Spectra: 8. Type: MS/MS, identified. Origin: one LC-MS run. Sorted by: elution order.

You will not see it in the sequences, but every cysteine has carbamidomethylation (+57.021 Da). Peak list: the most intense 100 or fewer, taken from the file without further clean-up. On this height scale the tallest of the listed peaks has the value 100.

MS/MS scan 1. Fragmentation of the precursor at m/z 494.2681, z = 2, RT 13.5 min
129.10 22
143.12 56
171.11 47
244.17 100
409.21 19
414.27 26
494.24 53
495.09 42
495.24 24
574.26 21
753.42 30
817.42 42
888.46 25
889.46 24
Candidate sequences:
1. VAAM[+15.9949]NAGIPK (90%)
PTMs: oxidation on M4
Precursor mass error: -0.3 ppm
Matched intensity: 78%
Annotation: 244.17 = y2; 414.27 = y4; 817.42 = y8; 409.21 = y8(2+); 888.46 = y9; 171.11 = b2; 574.26 = b6; 129.10 = y1-18; 753.42 = y8-64; 143.12 = a2; 889.46 = y9 M+1

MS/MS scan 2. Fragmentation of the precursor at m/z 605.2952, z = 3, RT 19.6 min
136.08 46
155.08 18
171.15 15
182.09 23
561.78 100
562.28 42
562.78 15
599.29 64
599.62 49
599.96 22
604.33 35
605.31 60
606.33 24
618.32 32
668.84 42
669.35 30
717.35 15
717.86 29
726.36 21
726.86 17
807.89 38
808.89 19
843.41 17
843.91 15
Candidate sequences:
1. QAYDTLPYSESEVRR (90%)
PTMs: none
Precursor mass error: -0.3 ppm
Matched intensity: 75%
Annotation: 561.78 = y9(2+); 618.32 = y10(2+); 668.84 = y11(2+); 726.36 = y12(2+); 807.89 = y13(2+); 843.41 = y14(2+); 717.35 = y12-18(2+); 182.09 = b2-18; 599.29 = parent-18(3+); 136.08 = Y immonium; 562.28 = y9(2+) M+1; 562.78 = y9(2+) M+2; 599.62 = parent-18(3+) M+1; 599.96 = parent-18(3+) M+2; 669.35 = y11(2+) M+1; 726.86 = y12(2+) M+1; 843.91 = y14(2+) M+1

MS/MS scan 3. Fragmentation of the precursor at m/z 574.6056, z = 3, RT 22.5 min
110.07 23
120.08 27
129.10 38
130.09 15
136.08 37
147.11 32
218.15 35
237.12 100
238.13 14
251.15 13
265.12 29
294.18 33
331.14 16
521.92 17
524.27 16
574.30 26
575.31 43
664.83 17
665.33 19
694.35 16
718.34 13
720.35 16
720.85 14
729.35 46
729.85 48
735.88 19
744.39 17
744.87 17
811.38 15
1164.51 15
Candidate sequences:
1. TYESIGFREDTEFK (90%)
PTMs: none
Precursor mass error: +0.3 ppm
Matched intensity: 64%
Annotation: 147.11 = y1; 294.18 = y2; 524.27 = y4; 664.83 = y11(2+); 729.35 = y12(2+); 265.12 = b2; 129.10 = y1-18; 130.09 = y1-17; 720.35 = y12-18(2+); 237.12 = a2; 120.08 = F immonium; 136.08 = Y immonium; 238.13 = a2 M+1; 665.33 = y11(2+) M+1; 720.85 = y12-18(2+) M+1; 729.85 = y12(2+) M+1

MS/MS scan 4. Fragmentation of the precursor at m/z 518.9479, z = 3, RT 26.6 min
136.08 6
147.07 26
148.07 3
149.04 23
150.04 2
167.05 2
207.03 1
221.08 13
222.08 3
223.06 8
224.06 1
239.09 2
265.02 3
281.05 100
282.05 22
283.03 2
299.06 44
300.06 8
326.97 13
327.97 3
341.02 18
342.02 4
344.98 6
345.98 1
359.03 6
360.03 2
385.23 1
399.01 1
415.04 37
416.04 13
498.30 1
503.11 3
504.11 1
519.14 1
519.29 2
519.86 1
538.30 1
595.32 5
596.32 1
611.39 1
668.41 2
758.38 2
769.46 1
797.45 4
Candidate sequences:
1. LRDLLGEYGYSLR (90%)
PTMs: none
Precursor mass error: +1.1 ppm
Matched intensity: 6%
Annotation: 538.30 = y4; 595.32 = y5; 758.38 = y6; 498.30 = b4; 611.39 = b5; 668.41 = b6; 797.45 = b7; 769.46 = a7; 136.08 = Y immonium; 596.32 = y5 M+1

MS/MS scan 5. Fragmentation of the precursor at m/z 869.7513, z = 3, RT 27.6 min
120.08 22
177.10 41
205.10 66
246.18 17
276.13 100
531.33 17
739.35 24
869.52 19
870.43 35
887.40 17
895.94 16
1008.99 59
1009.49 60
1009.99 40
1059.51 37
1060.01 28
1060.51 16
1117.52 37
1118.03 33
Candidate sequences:
1. GFAVDTPEAAAEACDKIGGSEWVVK (90%)
PTMs: only the fixed ones
Precursor mass error: -0.1 ppm
Matched intensity: 76%
Annotation: 246.18 = y2; 531.33 = y4; 895.94 = y17(2+); 1008.99 = y19(2+); 1059.51 = y20(2+); 205.10 = b2; 276.13 = b3; 177.10 = a2; 120.08 = F immonium; 1009.49 = y19(2+) M+1; 1009.99 = y19(2+) M+2; 1060.01 = y20(2+) M+1; 1060.51 = y20(2+) M+2

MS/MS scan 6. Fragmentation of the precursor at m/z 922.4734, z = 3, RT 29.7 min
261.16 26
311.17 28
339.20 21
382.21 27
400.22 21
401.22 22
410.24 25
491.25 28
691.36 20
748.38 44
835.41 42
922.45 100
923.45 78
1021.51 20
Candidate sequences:
1. AASVAVTDTQSLVTAELSVSSGTVTEGGK (90%)
PTMs: none
Precursor mass error: +0.2 ppm
Matched intensity: 51%
Annotation: 261.16 = y3; 491.25 = y5; 691.36 = y7; 748.38 = y8; 835.41 = y9; 1021.51 = y11; 400.22 = b5; 311.17 = b4-18; 382.21 = b5-18

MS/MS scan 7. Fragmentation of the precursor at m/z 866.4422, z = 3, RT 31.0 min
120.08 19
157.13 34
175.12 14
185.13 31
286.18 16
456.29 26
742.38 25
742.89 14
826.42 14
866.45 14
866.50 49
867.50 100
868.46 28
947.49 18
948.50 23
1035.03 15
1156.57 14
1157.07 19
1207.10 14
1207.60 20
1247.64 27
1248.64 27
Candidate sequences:
1. ALTDQANTLWHVSNVFTNEPALR (90%)
PTMs: none
Precursor mass error: +0.5 ppm
Matched intensity: 62%
Annotation: 175.12 = y1; 456.29 = y4; 947.49 = y8; 1247.64 = y11; 742.38 = y13(2+); 1035.03 = y18(2+); 1156.57 = y20(2+); 1207.10 = y21(2+); 185.13 = b2; 286.18 = b3; 826.42 = y14-18(2+); 157.13 = a2; 120.08 = F immonium; 742.89 = y13(2+) M+1; 1157.07 = y20(2+) M+1; 1207.60 = y21(2+) M+1; 1248.64 = y11 M+1

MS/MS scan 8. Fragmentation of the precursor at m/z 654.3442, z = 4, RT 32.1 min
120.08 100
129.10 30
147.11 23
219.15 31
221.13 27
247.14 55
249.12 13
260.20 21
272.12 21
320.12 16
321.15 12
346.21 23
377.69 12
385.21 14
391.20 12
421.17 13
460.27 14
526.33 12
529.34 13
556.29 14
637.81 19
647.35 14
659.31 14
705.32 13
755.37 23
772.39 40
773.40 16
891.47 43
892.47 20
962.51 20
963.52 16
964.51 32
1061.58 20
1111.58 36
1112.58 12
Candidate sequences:
1. QTDRGTLVTFGDVLFDFNKAELK (90%)
PTMs: none
Precursor mass error: +1.5 ppm
Matched intensity: 62%
Annotation: 147.11 = y1; 260.20 = y2; 460.27 = y4; 964.51 = y8; 1111.58 = y9; 556.29 = y9(2+); 659.31 = b6; 772.39 = b7; 129.10 = y1-18; 321.15 = b6-18(2+); 755.37 = b7-17; 377.69 = b7-18(2+); 221.13 = int TF-28; 249.12 = int TF; 272.12 = int GDV; 320.12 = int FGD; 385.21 = int GDVL; 421.17 = int TFGD; 120.08 = F immonium; 773.40 = b7 M+1; 1112.58 = y9 M+1

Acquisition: Conditions of this sample: material: biological traces on historical clothing; extract: SDS-PAGE single band, trypsin digest. Proteins were proteolysed with trypsin. The instrument in this experiment was Orbitrap Astral.